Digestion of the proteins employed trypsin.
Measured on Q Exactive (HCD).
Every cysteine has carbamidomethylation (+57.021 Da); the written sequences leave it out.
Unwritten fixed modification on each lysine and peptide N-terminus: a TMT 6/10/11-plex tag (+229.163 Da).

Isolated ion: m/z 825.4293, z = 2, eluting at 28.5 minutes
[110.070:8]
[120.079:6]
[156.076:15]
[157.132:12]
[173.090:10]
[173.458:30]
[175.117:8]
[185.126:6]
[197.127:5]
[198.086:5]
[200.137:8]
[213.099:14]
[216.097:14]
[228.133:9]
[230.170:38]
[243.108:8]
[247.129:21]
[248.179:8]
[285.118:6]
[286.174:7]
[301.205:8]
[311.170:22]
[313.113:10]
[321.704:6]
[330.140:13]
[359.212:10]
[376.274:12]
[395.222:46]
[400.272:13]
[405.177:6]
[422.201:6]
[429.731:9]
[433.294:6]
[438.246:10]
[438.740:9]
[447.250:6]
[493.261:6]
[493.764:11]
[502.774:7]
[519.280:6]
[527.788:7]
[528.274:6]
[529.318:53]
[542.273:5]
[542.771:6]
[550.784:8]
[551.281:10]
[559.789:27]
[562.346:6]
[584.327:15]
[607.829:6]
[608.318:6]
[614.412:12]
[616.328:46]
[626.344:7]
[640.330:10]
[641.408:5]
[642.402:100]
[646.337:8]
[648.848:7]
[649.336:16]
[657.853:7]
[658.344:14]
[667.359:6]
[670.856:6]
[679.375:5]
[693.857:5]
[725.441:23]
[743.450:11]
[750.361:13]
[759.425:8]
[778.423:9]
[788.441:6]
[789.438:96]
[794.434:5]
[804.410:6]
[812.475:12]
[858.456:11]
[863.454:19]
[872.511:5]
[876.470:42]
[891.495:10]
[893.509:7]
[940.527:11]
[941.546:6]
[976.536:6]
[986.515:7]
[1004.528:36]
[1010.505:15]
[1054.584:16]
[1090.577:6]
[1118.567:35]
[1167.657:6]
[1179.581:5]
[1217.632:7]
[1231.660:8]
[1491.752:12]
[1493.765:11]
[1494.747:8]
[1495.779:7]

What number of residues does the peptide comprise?
Number of residues: 13.

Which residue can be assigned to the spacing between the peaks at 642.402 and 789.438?
The residue matching the gap of 147.036 is methionine (M) with oxidation, residue mass 147.035.

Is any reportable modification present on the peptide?
Yes, the peptide bears oxidation on M5.

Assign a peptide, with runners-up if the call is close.
AVEIM[+15.9949]SQNLTALD
ID confidence: fairly confident

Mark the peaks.
642.402 b4+ | 789.438 b5+ | 529.318 b3+ | 876.470 b6+ | 230.170 tag ion | 1004.528 b7+ | 1118.567 b8+ | 725.441 b5-CH4SO+ | 247.129 y2+ | 330.140 internal SQN | 400.272 b2+ | 614.412 a4+ | 812.475 b6-CH4SO+ | 940.527 b7-CH4SO+ | 858.456 b6-H2O+ | 301.205 b1+ | 646.337 y6+ | 1231.660 b9+ | 986.515 b7-H2O+ | 286.174 internal LTA | 1167.657 b9-CH4SO+ | 1090.577 a8+ | 976.536 a7+

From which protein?
Acetylornithine aminotransferase, chloroplastic/mitochondrial (WIN1, Q9M8M7), residues 445 to 457; it is shared, with other genes numbering 2.